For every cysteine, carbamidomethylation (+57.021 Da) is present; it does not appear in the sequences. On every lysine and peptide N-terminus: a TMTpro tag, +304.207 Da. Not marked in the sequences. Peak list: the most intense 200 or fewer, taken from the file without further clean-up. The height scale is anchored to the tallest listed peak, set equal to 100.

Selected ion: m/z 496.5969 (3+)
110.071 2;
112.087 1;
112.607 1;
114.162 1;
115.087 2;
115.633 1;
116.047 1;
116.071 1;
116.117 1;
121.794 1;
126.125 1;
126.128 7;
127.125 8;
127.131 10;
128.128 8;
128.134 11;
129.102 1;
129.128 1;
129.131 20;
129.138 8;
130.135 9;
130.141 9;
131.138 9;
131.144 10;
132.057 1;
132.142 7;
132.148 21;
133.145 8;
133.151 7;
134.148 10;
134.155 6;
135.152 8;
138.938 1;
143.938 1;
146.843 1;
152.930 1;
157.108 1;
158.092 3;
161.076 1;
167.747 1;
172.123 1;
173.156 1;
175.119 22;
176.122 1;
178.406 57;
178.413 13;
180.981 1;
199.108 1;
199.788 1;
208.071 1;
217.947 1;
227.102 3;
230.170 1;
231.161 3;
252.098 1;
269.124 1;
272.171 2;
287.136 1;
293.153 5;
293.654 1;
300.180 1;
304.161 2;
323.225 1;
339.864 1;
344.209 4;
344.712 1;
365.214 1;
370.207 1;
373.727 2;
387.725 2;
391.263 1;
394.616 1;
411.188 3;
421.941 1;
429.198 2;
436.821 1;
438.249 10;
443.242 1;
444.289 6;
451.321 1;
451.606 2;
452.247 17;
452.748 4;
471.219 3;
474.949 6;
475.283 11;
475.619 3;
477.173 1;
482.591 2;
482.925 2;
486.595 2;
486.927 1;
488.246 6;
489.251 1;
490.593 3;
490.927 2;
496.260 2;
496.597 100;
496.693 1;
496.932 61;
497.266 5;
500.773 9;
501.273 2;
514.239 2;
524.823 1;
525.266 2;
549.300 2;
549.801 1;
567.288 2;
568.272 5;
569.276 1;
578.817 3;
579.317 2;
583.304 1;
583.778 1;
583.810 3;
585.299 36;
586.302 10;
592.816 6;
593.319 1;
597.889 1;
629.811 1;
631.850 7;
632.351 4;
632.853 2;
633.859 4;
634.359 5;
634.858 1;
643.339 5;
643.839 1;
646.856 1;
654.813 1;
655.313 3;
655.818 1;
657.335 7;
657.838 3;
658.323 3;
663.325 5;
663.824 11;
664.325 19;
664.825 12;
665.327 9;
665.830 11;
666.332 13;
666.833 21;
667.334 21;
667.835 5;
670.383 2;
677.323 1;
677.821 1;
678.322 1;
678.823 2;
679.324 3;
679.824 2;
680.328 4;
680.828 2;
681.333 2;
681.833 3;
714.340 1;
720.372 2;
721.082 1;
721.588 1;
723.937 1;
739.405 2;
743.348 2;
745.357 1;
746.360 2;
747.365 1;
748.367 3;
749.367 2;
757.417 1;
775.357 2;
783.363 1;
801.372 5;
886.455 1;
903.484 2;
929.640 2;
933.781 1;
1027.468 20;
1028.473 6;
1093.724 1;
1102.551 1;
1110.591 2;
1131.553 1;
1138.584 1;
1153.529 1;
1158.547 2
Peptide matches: {"RPESEPPSER": "99%"}
Mass error: -0.8 ppm; Protein's organism: Homo sapiens; Neutral mass: 1486.769 Da
Fragment assignments: 496.597 precursor+++; 496.932 precursor+++ isotope; 585.299 y5; 175.119 y1; 132.148 reporter ion; 1027.468 y9; 129.131 reporter ion; 452.247 b5++; 128.134 reporter ion; 127.131 reporter ion; 134.148 reporter ion; 586.302 y5 isotope; 131.144 reporter ion; 131.138 reporter ion; 130.135 reporter ion; 500.773 b6++; 130.141 reporter ion; 135.152 reporter ion; 127.125 reporter ion; 129.138 reporter ion; 128.128 reporter ion; 133.145 reporter ion; 126.128 reporter ion; 132.142 reporter ion; 657.335 b9++; 133.151 reporter ion; 134.155 reporter ion; 1028.473 y9 isotope; 488.246 y4; 592.816 b8++; 293.153 y5++; 497.266 precursor+++ 2nd isotope; 568.272 y5-NH3; 801.372 y7; 452.748 b5++ isotope; 344.209 b3++; 158.092 y1-NH3; 490.593 precursor-H2O+++; 231.161 b1++; 411.188 int. SEPP; 583.810 b8-H2O++; 471.219 y4-NH3; 657.838 b9++ isotope; 387.725 b4++; 501.273 b6++ isotope; 514.239 y9++; 490.927 precursor-H2O+++ isotope; 903.484 b5; 549.300 b7++; 304.161 y2; 670.383 b3-NH3; 567.288 y5-H2O; 569.276 y5-NH3 isotope; 593.319 b8++ isotope; 886.455 b5-NH3; 489.251 y4 isotope; 287.136 y2-NH3; 157.108 y1-H2O; 293.654 y5++ isotope; 714.340 y6; 757.417 b4-NH3; 344.712 b3++ isotope; 783.363 y7-H2O; 443.242 b5-H2O++; 112.087 immonium R-NH3; 549.801 b7++ isotope; 129.128 reporter ion; 176.122 y1 isotope; 126.125 reporter ion

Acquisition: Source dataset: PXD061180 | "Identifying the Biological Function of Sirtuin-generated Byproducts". The biological source of the sample is Homo sapiens. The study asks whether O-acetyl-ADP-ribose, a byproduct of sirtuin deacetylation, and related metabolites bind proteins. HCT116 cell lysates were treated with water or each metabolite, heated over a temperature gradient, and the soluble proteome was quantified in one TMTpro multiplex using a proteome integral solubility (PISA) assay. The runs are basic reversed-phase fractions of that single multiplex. Conditions of this sample: strain: HCT116; material: cell lysate; extract: soluble fraction after 48-58 °C heat gradient; multiplexed treatments: water control, O-acetyl-ADP-ribose, ADP-ribose, nicotinamide, NAD, AMP (1 mM each). Proteins were subjected to digestion with trypsin. The measurements used Orbitrap Fusion Lumos as the mass spectrometer and HCD for fragmentation.